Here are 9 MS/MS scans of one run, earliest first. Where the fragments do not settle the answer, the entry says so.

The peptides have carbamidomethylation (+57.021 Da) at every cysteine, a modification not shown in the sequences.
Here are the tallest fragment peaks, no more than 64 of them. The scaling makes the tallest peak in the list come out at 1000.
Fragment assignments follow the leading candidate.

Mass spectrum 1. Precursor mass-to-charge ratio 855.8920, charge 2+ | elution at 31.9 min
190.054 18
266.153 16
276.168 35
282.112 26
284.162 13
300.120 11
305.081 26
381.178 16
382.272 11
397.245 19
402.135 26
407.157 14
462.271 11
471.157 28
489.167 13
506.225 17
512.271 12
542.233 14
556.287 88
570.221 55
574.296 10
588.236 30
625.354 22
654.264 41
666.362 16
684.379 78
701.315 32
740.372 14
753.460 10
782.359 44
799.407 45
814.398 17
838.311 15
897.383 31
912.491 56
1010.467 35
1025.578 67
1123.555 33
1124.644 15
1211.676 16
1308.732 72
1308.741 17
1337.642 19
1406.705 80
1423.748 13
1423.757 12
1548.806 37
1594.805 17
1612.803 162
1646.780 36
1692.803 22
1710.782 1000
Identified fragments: b1 (190.05); PSV-H2O internal (266.15); y2 (276.17); DPS-H2O internal (282.11); PSV internal (284.16); DPS internal (300.12); b2 (305.08); PSVL internal (397.25); b3 (402.14); b4-H2O (471.16); b4 (489.17); y5-H3PO4 (556.29); b5-H2O (570.22); b5 (588.24); PSVLLD internal (625.35); y5 (654.26); y6-H3PO4 (684.38); b6 (701.32); y6 (782.36); y7-H3PO4 (799.41); b7 (814.40); y7 (897.38); y8-H3PO4 (912.49); y8 (1010.47); y9-H3PO4 (1025.58); y9 (1123.56); y10-H3PO4 (1124.64); y11-H3PO4 (1211.68); y12-H3PO4 (1308.73); b12-H3PO4 (1337.64); y12 (1406.71); y13-H3PO4 (1423.76); precursor (1710.78)
Leading candidate: [Acetyl]-M[Oxidation]DPSVLLDKPNS[Phospho]TR, probability 98%

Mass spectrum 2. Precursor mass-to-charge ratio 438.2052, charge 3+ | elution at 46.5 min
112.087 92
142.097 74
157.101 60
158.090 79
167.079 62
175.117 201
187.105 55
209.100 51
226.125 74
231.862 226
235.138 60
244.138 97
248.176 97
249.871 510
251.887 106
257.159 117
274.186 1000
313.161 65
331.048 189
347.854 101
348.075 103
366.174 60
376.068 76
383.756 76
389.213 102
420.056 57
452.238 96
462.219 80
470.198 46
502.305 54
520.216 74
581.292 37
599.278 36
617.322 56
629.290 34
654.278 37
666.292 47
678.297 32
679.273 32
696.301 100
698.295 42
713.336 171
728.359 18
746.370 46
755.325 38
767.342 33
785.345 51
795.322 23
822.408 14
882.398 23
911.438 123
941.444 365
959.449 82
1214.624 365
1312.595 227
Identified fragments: Imm-R-NH3 (112.09); y1-NH3 (158.09); y1 (175.12); b4-H3PO4++ (235.14); b2 (244.14); y2-NH3 (257.16); y2 (274.19); b3-H3PO4 (313.16); y3 (389.21); y4 (502.31); b8++ (520.22); y5 (617.32); b6-H3PO4 (713.34); y6-H2O (728.36); y6 (746.37); b8-H3PO4 (941.44); precursor (1312.60)
Leading candidate: RSS[Phospho]REDLDVR, probability 75% / RS[Phospho]SREDLDVR, probability 20%

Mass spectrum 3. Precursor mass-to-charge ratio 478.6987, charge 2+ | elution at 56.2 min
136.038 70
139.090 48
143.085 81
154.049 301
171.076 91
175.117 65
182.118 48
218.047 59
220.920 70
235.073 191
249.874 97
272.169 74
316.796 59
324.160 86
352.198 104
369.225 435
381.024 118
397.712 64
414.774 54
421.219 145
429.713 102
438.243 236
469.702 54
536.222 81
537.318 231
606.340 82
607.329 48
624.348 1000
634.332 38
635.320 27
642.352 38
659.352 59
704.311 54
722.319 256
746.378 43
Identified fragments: b2-CH4SO (171.08); y1 (175.12); b2 (235.07); y2 (272.17); y3-NH3 (352.20); y3 (369.23); precursor-H3PO4++ (429.71); y4-H3PO4 (438.24); precursor-H2O++ (469.70); y4 (536.22); y5-H3PO4 (537.32); y6-H3PO4 (624.35); y6-H2O (704.31); y6 (722.32)
Leading candidate: SM[Oxidation]SVS[Phospho]PPR, probability 99%

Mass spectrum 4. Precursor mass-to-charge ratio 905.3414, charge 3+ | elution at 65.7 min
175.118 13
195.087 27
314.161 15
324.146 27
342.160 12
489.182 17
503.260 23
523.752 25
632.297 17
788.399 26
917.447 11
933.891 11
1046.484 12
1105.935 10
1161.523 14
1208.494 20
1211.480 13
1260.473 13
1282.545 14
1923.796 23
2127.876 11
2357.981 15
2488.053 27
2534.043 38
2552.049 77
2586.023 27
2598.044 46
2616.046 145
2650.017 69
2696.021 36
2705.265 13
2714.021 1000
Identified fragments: y1 (175.12); b2 (195.09); a3 (314.16); b3-H2O (324.15); b3 (342.16); b4 (489.18); y5 (503.26); y9++ (523.75); y6 (632.30); y7 (788.40); y8 (917.45); y19-H3PO4++ (933.89); y9 (1046.48); y10 (1161.52); y24-H3PO4++ (1211.48); y24++ (1260.47); y20-H3PO4 (1923.80); y22-H3PO4 (2127.88); precursor (2714.02)
Leading candidate: HGFM[Oxidation]GM[Oxidation]GGGSSSSS[Phospho]SSDEEREGAAER, probability 15% / HGFM[Oxidation]GM[Oxidation]GGGSSS[Phospho]SSSSDEEREGAAER, probability 15% / HGFM[Oxidation]GM[Oxidation]GGGS[Phospho]SSSSSSDEEREGAAER, probability 15% / HGFM[Oxidation]GM[Oxidation]GGGSS[Phospho]SSSSSDEEREGAAER, probability 15% / another sequence or form, probability 40%

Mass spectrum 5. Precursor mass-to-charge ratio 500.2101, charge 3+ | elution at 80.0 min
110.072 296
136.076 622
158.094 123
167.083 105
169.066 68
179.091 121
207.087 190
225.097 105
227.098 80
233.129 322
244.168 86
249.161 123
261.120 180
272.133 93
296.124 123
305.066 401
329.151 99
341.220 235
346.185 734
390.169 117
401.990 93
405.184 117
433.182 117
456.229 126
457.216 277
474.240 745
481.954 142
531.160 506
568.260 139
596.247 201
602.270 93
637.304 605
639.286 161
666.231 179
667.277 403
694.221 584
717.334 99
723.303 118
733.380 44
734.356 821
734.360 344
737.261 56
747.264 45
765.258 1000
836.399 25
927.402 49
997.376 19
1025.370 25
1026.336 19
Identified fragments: Imm-H (110.07); Imm-Y (136.08); y1-NH3 (158.09); b2-H3PO4 (207.09); y3-NH3 (272.13); b2 (305.07); y4 (346.19); b4-H3PO4 (433.18); y5-NH3 (457.22); y5 (474.24); b4 (531.16); b5-H3PO4 (596.25); y6 (637.30); a5 (666.23); b6-H3PO4 (667.28); b5 (694.22); y7-NH3 (717.33); y7 (734.36); a6 (737.26); b6 (765.26); b8-H3PO4 (927.40); a8 (997.38); b8 (1025.37)
Leading candidate: HS[Phospho]PEYAPYQGGGR, probability 99%

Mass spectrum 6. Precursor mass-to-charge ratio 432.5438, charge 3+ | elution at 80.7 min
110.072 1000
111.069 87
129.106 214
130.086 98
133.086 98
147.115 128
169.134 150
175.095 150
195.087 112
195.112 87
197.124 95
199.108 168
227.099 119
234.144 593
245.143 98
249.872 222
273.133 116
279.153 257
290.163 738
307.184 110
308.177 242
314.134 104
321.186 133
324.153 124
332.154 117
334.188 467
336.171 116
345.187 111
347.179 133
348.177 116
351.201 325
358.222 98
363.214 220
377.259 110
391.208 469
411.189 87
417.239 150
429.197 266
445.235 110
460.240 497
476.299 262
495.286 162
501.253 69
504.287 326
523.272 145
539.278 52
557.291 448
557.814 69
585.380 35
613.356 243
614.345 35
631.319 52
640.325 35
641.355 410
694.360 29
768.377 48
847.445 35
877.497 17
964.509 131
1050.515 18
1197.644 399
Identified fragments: Imm-H (110.07); y1-NH3 (130.09); y1 (147.12); HG internal (195.09); PP internal (195.11); y2 (234.14); y5++ (279.15); PES internal (314.13); b6-H3PO4++ (321.19); b3-H3PO4 (334.19); b4-H3PO4 (391.21); PPES internal (411.19); HGLH internal (445.24); y4 (460.24); y9++ (501.25); b5-H3PO4 (504.29); y5-H2O (539.28); y5 (557.29); y10++ (557.81); b6-H3PO4 (641.36); y6 (694.36); y8-NH3 (847.45); b9-H3PO4 (964.51)
Leading candidate: T[Phospho]LHGLHPPESK, probability 99%

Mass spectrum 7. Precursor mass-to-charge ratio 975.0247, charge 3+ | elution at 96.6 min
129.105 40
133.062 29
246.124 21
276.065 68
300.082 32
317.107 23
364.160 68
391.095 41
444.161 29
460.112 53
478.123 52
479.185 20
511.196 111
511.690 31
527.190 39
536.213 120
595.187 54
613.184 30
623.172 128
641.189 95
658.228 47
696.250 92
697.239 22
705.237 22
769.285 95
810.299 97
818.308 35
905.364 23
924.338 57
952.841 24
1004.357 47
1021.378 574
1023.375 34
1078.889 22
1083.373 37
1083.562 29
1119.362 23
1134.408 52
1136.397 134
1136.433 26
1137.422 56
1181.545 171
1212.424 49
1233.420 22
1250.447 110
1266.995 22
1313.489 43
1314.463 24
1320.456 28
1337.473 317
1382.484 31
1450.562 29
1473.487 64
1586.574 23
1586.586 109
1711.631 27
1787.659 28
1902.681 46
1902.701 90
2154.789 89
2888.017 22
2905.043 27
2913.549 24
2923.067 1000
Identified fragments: b2 (276.07); SND internal (317.11); y3 (364.16); b3 (391.10); b4-H2O (460.11); b4 (478.12); y4 (479.19); y9++ (511.20); y5 (536.21); b5-H2O (623.17); b5 (641.19); PNNCGD internal (658.23); y6 (696.25); b6 (769.29); y7 (810.30); y8 (924.34); y9-NH3 (1004.36); y9 (1021.38); b9 (1083.37); y10-NH3 (1119.36); y10 (1136.40); b10 (1212.42); y11-NH3 (1233.42); y11 (1250.45); y22++ (1267.00); b11 (1313.49); y12-NH3 (1320.46); y12 (1337.47); y13 (1450.56); b12 (1473.49); b13 (1586.59); y15 (1711.63); b15 (1787.66); b16 (1902.70); y19 (2154.79); precursor (2923.07)
Leading candidate: DCDSYKPGCETCISNDPNNCGDCGK, probability 99%

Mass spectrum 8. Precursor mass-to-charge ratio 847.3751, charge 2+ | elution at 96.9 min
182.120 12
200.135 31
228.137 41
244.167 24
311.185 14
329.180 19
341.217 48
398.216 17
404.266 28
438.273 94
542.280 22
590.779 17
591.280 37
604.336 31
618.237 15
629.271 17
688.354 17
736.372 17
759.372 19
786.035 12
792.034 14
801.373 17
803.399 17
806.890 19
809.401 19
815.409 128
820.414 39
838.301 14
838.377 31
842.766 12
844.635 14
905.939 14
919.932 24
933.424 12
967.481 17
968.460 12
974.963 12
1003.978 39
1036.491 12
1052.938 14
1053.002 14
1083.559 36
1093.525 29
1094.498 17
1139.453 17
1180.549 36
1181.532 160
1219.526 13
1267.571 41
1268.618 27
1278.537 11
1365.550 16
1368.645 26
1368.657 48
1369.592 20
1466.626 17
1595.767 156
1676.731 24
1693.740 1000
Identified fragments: a2 (200.14); b2 (228.14); b3 (329.18); y3 (404.27); y11-H3PO4++ (590.78); y5 (604.34); y7-NH3 (803.40); y7 (820.41); precursor-H2O++ (838.38); y8 (967.48); y9-H3PO4 (1036.49); y10-H3PO4 (1093.53); y11-H3PO4 (1180.55); y12-H3PO4 (1267.57); y11 (1278.54); y12 (1365.55); y13-H3PO4 (1368.65); y13 (1466.63); precursor (1693.74)
Leading candidate: NLTSSGS[Phospho]FSEAETRK, probability 70% / NLTSS[Phospho]GSFSEAETRK, probability 30%

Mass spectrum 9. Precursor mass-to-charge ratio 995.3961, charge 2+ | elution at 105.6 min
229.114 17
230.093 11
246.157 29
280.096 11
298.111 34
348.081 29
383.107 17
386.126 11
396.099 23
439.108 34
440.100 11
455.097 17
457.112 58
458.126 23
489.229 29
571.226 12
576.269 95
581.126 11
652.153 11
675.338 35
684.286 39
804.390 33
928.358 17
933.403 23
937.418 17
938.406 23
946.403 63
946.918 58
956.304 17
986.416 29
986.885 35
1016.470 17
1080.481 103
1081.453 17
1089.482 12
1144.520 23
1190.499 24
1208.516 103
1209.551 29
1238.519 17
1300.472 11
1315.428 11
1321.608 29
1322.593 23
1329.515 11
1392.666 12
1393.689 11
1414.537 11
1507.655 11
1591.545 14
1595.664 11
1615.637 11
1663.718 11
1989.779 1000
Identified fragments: y2 (246.16); b3-H3PO4 (298.11); b3 (396.10); y5 (576.27); b5-NH3 (581.13); b6-NH3 (652.15); y6 (675.34); b7-H3PO4 (684.29); y7 (804.39); precursor-H3PO4++ (946.40); precursor-NH3++ (986.89); y9-CH4SO (1016.47); y9 (1080.48); y10-CH4SO (1144.52); y10-H2O (1190.50); y10 (1208.52); b11 (1315.43); y11 (1321.61); y12 (1392.67); b12 (1414.54); y13 (1507.66); y15-H3PO4 (1663.72)
Leading candidate: NNS[Phospho]SDALQM[Oxidation]EEVSNEAR, probability 80% / NNSS[Phospho]DALQM[Oxidation]EEVSNEAR, probability 15%

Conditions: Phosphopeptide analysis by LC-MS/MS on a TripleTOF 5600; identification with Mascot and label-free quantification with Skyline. Experimental condition: organism: Physcomitrella patens. The proteins had been digested by trypsin. These spectra were measured on TripleTOF 5600.